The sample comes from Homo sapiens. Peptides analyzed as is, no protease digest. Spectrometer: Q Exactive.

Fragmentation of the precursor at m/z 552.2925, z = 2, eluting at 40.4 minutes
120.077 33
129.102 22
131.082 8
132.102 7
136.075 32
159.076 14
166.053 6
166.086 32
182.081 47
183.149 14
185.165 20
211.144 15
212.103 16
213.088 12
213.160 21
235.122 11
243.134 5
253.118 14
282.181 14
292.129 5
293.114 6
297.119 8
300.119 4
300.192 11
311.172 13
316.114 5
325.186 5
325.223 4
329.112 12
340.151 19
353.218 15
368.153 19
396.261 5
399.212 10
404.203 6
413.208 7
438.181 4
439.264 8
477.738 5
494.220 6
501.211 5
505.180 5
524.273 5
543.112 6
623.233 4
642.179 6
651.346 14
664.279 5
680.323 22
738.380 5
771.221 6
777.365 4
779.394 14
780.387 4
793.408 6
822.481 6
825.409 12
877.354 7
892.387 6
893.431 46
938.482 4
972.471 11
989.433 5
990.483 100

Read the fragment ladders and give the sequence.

The precursor m/z of 552.2925 at charge 2+ translates to a neutral mass of 1102.570 Da.

The y series goes from the C-terminus, and its starting value is water plus a proton (19.018):
y1 166.086: +147.068 = F
y2 253.118: +87.032 = S
y3 340.151: +87.033 = S
y ion 680.323: +340.172 = a stretch that the mass alone does not identify
y ion 779.394: +99.071 = V
y ion 893.431: +114.037 = N
y ion 990.483: +97.052 = P
Intact peptide (MH+) less the final y ion: 113.09 = L/I

With a proton (1.007) as the starting point, the b ladder from the N-terminus reads:
b2 211.144: +210.137 = a gap (could be L/I + P, in either order)
b3 325.186: +114.042 = N
b ion 938.482: +613.296 = a stretch that the mass alone does not identify
From the final b ion to the whole peptide (MH+ minus water): 147.09 = F

These steps get as far as LPNV(340.172 Da)SSF, leaving the gaps open. Each L may be isoleucine.

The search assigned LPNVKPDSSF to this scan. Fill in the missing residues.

The gap of 340.172 is KPD, calculated 340.175.
Its calculated mass is 1102.566 Da, and the precursor gives 1102.570.

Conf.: almost certain
Matched peaks: y1 at 166.09, a2 at 183.15, b2 at 211.14, y2 at 253.12, internal PDS at 300.12, internal PNV at 311.17, b3 at 325.19, internal VKP at 325.22, y3 at 340.15, internal PNVK at 439.26, internal PNVKPD at 651.35, y6 at 680.32, y7 at 779.39, y8 at 893.43, b9 at 938.48, y9-H2O at 972.47, y9 at 990.48